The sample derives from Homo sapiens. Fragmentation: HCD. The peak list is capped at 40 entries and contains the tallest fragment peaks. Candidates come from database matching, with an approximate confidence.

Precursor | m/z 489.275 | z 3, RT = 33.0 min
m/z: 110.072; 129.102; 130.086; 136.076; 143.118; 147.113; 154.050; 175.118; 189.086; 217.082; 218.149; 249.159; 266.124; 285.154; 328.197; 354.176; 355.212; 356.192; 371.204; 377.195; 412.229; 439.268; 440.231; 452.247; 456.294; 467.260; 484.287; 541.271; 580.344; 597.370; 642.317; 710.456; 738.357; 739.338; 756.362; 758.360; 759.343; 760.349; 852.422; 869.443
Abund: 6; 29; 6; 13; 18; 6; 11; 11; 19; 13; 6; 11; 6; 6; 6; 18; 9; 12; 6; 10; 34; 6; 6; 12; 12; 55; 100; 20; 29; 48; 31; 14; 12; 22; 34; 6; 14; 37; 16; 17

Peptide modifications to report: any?
Modifications to report: none.

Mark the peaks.
147.113 y1, 218.149 y2, 355.212 y3, 412.229 y4, 541.271 y5, 642.317 y6, 756.362 y7, 869.443 y8, 371.204 b4, 484.287 b5, 597.370 b6, 710.456 b7, 129.102 y1-H2O, 130.086 y1-NH3, 738.357 y7-H2O, 739.338 y7-NH3, 852.422 y8-NH3, 354.176 b4-NH3, 467.260 b5-NH3, 580.344 b6-NH3, 456.294 a5, 266.124 int. GHA, 285.154 int. GNI, 356.192 int. AGNI, 110.072 H immonium

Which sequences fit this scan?
KAGNILLNTEGHAK [confident]

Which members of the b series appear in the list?
b4, b5, b6 and b7.

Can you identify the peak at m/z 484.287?
mz=484.287; ion=b5; description=the first 5 residues (KAGNI), charge 1+

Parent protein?
Serine/threonine-protein kinase 3 (STK3, Q13188), residues 148 to 161 (not unique: other genes encoding it, 1).